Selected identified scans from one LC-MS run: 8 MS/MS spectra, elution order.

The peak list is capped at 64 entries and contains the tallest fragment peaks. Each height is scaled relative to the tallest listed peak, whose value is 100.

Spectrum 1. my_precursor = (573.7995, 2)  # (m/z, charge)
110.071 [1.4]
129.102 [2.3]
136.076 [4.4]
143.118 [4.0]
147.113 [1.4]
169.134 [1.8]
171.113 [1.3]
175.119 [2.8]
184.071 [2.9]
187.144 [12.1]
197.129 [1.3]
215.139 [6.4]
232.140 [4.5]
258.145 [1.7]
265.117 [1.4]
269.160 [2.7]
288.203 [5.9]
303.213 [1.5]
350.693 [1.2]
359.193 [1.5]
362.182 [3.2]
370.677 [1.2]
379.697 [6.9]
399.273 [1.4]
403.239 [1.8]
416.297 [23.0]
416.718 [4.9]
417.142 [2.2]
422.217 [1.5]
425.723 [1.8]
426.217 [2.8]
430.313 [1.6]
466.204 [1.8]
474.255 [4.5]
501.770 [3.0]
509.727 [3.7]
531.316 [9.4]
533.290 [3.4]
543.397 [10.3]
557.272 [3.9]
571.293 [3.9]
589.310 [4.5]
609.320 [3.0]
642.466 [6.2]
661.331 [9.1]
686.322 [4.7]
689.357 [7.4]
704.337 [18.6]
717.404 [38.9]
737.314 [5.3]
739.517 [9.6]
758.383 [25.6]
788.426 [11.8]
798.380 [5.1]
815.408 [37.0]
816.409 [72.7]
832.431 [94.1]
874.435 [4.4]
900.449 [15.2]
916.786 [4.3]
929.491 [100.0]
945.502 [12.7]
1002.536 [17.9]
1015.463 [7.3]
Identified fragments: 147.113 y1; 303.213 y2; 416.297 y3; 717.404 y5; 832.431 y6; 416.718 y6++; 945.502 y7; 1002.536 y8; 501.770 y8++; 129.102 y1-H2O; 399.273 y3-NH3; 350.693 y5-NH3++; 815.408 y6-NH3; 184.071 b3-H2O; 258.145 internal SGI; 417.142 internal DWD; 571.293 internal WDLR
Top candidate: GSGIDWDLRK - very strong
Cleavages seen: 7 of 9
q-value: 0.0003
Protein: NADH dehydrogenase subunit 7 (PPAR00522_LOCUS17331, A0A7S0VKR5)
Location: 292-301
Residues whose order the peaks leave open: G1-S2, W6-D7

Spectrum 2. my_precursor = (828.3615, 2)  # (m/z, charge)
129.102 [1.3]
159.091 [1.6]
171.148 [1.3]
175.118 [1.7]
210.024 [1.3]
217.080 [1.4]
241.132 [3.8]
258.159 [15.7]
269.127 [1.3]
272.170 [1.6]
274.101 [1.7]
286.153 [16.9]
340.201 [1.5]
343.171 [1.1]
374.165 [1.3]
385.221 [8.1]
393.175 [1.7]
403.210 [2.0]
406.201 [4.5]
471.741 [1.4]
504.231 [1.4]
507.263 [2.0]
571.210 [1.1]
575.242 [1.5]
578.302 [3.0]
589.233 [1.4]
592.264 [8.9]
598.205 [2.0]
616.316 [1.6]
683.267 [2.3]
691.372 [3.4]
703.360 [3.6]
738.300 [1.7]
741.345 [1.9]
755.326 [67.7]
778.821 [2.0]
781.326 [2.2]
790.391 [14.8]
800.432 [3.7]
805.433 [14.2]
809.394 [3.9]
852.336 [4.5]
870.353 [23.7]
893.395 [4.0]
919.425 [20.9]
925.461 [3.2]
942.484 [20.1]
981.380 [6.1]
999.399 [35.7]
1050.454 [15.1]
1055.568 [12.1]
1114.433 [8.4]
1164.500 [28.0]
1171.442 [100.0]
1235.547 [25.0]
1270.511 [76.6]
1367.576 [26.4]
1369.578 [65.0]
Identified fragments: 175.118 y1; 272.170 y2; 403.210 y3; 616.316 y5; 703.360 y6; 790.391 y7; 919.425 y8; 1050.454 y9; 1164.500 y10; 1235.547 y11; 217.080 b2; 274.101 b3; 589.233 b6-NH3
Top candidate: SEGFANMESSNVMPR - very strong
Cleavages seen: 12 of 14
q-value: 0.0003
Protein: Attractin/MKLN-like beta-propeller domain-containing protein (PPAR00522_LOCUS9740, A0A7S0UVS6)
Location: 10-24
Residues whose order the peaks leave open: S1-E2, N11-V12

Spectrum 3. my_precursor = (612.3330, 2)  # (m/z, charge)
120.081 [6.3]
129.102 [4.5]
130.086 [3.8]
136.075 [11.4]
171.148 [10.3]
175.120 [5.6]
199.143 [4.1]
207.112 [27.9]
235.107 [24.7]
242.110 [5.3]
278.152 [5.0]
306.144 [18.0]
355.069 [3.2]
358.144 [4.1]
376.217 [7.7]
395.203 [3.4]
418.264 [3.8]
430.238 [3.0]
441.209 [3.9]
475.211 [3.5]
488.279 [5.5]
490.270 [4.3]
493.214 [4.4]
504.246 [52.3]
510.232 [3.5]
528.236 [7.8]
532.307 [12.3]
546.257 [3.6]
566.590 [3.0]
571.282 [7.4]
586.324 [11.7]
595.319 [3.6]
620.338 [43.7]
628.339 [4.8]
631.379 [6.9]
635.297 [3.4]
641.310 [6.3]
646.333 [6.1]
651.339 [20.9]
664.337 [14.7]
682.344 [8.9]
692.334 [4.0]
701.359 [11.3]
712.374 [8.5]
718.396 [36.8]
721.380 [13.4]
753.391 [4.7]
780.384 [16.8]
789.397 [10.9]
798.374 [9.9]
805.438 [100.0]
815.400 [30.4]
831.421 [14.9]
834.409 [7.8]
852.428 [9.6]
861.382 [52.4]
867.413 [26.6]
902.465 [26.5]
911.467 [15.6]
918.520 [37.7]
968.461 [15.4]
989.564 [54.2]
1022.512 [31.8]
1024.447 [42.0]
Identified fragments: 418.264 y4; 532.307 y5; 631.379 y6; 805.438 y8; 918.520 y9; 989.564 y10; 235.107 b2; 306.144 b3; 129.102 y1-H2O; 130.086 y1-NH3; 207.112 a2; 278.152 a3; 120.081 imm. F
Top candidate: SFALSSVNSAIK - very strong
Cleavages seen: 6 of 11
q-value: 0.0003
Protein: tRNA synthetases class I catalytic domain-containing protein (PPAR00522_LOCUS7751, A0A7S0UX92)
Location: 149-160
Residues whose order the peaks leave open: S1-F2, S9-K12

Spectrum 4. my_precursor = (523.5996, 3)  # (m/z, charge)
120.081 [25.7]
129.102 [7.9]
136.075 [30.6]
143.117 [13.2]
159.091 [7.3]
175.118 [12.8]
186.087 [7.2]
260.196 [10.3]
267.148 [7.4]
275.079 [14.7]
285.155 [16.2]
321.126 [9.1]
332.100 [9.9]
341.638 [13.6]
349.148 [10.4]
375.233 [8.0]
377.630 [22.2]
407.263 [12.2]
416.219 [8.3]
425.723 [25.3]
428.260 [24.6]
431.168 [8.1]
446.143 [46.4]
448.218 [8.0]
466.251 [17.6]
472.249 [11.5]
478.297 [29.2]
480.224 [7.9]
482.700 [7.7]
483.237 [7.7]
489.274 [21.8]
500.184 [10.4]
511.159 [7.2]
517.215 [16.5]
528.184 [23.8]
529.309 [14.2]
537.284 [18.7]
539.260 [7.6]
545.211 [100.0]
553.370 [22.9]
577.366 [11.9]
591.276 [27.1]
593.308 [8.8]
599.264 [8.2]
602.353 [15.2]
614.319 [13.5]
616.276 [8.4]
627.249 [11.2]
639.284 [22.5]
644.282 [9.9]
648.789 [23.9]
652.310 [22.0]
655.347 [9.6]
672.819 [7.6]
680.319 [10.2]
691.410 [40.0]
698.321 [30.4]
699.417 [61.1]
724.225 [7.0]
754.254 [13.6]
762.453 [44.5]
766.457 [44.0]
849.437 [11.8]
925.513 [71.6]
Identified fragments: 260.196 y2; 407.263 y3; 478.297 y4; 577.366 y5; 691.410 y6; 762.453 y7; 925.513 y8; 275.079 b2; 332.100 b3; 446.143 b4; 545.211 b5; 644.282 b6; 129.102 y1-H2O; 528.184 b5-NH3; 627.249 b6-NH3; 517.215 a5; 186.087 internal AN; 285.155 internal ANV; 349.148 internal YAN; 431.168 internal C(cam)GNV; 448.218 internal VYAN; 120.081 imm. F; 136.075 imm. Y
Top candidate: NC(cam)GNVVYANVAFLK - very strong
Cleavages seen: 11 of 13
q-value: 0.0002
Protein: RRM domain-containing protein (PPAR00522_LOCUS3053, A0A7S0YB34)
Location: 33-46
Residues whose order the peaks leave open: N1-C2, L13-K14

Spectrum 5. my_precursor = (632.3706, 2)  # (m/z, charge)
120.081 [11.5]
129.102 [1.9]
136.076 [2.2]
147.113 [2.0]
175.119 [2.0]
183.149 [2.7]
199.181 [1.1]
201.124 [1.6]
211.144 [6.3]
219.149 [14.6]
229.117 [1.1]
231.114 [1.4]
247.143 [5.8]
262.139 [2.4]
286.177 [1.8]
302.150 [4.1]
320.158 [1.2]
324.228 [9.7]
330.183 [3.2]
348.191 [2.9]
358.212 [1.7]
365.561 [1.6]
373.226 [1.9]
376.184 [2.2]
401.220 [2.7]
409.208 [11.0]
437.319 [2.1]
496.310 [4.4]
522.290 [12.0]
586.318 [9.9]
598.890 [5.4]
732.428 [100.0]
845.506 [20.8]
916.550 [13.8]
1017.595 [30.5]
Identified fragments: 147.113 y1; 262.139 y2; 409.208 y3; 522.290 y4; 732.428 y6; 845.506 y7; 916.550 y8; 1017.595 y9; 247.143 b2; 348.191 b3; 129.102 y1-H2O; 330.183 b3-H2O; 401.220 b4-H2O; 219.149 a2; 183.149 internal LP-CO; 211.144 internal LP; 286.177 internal TAL; 302.150 internal FTA-H2O; 320.158 internal FTA; 324.228 internal LPL; 376.184 internal LFD; 586.318 internal PLLFD; 120.081 imm. F
Top candidate: VFTALPLLFDK - very strong
Cleavages seen: 8 of 10
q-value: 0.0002
Protein: Uncharacterized protein (PPAR00522_LOCUS15378, A0A7S0VFG5)
Location: 62-72
Residues whose order the peaks leave open: V1-F2, P6-L7

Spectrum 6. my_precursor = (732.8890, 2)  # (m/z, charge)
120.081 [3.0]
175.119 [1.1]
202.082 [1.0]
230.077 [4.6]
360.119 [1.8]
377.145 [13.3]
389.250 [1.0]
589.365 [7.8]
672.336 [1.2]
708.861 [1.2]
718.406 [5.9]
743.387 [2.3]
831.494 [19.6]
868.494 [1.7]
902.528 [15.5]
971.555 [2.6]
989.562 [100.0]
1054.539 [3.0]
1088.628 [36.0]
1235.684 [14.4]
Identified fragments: 175.119 y1; 389.250 y3; 589.365 y5; 718.406 y6; 831.494 y7; 902.528 y8; 989.562 y9; 1088.628 y10; 1235.684 y11; 230.077 b2; 377.145 b3; 971.555 y9-H2O; 360.119 b3-NH3; 202.082 a2; 120.081 imm. F
Top candidate: NDFVSALESLLTR - very strong
Cleavages seen: 9 of 12
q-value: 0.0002
Protein: CobW C-terminal domain-containing protein (PPAR00522_LOCUS8493, A0A7S0YEL4)
Location: 92-104
Residues whose order the peaks leave open: N1-D2, S9-L10, L11-T12

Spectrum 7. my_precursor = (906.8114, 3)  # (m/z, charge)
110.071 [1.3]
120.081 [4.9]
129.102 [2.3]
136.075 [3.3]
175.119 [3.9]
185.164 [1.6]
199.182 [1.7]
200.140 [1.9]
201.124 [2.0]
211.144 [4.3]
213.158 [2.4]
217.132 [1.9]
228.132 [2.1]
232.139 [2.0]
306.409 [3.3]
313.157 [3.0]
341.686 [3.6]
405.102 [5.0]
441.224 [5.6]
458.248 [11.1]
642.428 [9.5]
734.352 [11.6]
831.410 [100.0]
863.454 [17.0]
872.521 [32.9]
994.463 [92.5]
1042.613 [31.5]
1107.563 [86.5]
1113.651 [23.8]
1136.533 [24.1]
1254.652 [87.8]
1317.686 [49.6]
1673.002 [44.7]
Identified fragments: 175.119 y1; 458.248 y3; 734.352 y5; 831.410 y6; 994.463 y7; 1107.563 y8; 1317.686 y10; 213.158 b2; 863.454 b8; 1254.652 b11; 441.224 y3-NH3; 185.164 a2; 211.144 internal PL; 110.071 imm. H; 120.081 imm. F; 136.075 imm. Y
Top candidate: LVEDIVGHIMFFPLIYPFEPWR - strong
Cleavages seen: 10 of 21
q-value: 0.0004
Residues whose order the peaks leave open: L1-V2, E3-H8, I9-F11, P13-L14, F18-E19, P20-W21

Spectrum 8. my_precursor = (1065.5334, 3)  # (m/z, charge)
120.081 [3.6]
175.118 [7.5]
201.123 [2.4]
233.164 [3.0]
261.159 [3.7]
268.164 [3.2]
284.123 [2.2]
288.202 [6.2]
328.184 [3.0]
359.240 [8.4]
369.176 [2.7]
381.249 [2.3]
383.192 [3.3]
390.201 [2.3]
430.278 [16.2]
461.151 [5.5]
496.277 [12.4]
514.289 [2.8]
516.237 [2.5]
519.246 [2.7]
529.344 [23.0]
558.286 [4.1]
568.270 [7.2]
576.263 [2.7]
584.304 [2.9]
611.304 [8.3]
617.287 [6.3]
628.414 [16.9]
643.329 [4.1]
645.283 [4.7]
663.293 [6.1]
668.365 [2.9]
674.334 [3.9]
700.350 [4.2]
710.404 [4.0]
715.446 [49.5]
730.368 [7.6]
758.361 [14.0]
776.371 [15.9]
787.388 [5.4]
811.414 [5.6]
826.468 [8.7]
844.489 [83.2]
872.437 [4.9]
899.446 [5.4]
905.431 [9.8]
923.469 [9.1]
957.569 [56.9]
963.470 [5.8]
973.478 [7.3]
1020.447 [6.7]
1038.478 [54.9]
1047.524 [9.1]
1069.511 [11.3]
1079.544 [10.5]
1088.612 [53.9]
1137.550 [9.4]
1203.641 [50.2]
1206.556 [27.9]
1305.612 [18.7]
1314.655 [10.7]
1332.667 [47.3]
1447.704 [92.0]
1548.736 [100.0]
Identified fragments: 175.118 y1; 288.202 y2; 359.240 y3; 430.278 y4; 529.344 y5; 628.414 y6; 715.446 y7; 844.489 y8; 957.569 y9; 1088.612 y10; 1203.641 y11; 1332.667 y12; 1447.704 y13; 1548.736 y14; 261.159 b2; 390.201 b3; 519.246 b4; 576.263 b5; 663.293 b6; 776.371 b7; 1038.478 b9; 1206.556 b11; 1305.612 b12; 826.468 y8-H2O; 1314.655 y12-H2O; 645.283 b6-H2O; 758.361 b7-H2O; 905.431 b8-H2O; 233.164 a2; 201.123 internal SL; 268.164 internal PAV; 284.123 internal DPA; 328.184 internal VLD; 381.249 internal PAVL; 383.192 internal DPAV; 461.151 internal TDED; 496.277 internal PAVLD; 120.081 imm. F
Top candidate: IFEEGSLFDPAVLDITDEDMLESVVAAIR - very strong
Cleavages seen: 23 of 28
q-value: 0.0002
Protein: 60S acidic ribosomal protein P0 (PPAR00522_LOCUS22097, A0A7S0YXH1)
Location: 194-222
Residues whose order the peaks leave open: I1-F2, F8-D9, P10-A11, L13-I15

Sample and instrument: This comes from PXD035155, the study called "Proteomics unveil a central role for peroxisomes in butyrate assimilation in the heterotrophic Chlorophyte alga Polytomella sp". Sample origin: Polytomella sp. SAG 198.80. Sample details: strain: SAG 198.80; material: cells; medium: HBP medium with butyrate (1 gC/L); time: exponential growth phase. Protease used: trypsin. Tandem mass spectra were obtained on Q Exactive HF.